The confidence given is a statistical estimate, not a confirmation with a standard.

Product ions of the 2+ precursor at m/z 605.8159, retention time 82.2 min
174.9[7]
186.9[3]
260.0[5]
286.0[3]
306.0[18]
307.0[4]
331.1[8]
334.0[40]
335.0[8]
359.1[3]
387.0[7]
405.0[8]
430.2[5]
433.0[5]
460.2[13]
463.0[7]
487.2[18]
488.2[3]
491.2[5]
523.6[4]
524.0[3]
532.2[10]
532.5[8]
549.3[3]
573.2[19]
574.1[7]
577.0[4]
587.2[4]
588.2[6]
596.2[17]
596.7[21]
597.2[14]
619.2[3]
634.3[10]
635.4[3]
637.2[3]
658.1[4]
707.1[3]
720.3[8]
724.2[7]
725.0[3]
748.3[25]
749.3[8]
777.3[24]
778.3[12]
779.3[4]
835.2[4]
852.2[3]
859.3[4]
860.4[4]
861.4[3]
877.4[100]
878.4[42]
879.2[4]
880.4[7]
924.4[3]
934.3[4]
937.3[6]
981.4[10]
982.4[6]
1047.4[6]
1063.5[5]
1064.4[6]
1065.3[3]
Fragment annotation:
- 260.0: y2 +LK
- 359.1: y3 +V
- 430.2: y4 +A
- 487.2: y5 +G
- 634.3: y6 +F
- 748.3: y7 +N
- 877.4: y8 +E
- 1063.5: y9 +W
- 532.2: y9²⁺
- 334.0: b2 +FW
- 463.0: b3 +E
- 577.0: b4 +N
- 724.2: b5 +F
- 852.2: b7 +GA
- 1064.4: b9 +VL
- 859.3: y8-H2O
- 707.1: b5-NH3
- 835.2: b7-NH3
- 934.3: b8-NH3
- 1047.4: b9-NH3
- 306.0: a2
- 596.7: precursor-H2O²⁺
- 488.2: y5 M+1
- 635.4: y6 M+1
- 749.3: y7 M+1
- 878.4: y8 M+1
- 1065.3: b9 M+1
Peptide: FWENFGAVLK, near certain, 99%
Calculated monoisotopic mass: 1209.6182 Da
Precursor error: -0.8 ppm
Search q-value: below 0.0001
Order taken from the database: none

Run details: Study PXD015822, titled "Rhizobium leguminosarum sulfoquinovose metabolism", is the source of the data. Sample species: Rhizobium cf. leguminosarum. Sample conditions: material: whole cell lysate; treatment: sulfoquinovose. The enzyme used for digestion was trypsin. Run on LTQ Orbitrap Elite, fragmented with CID. Low-resolution MS/MS; allow 0.5 m/z on fragment masses.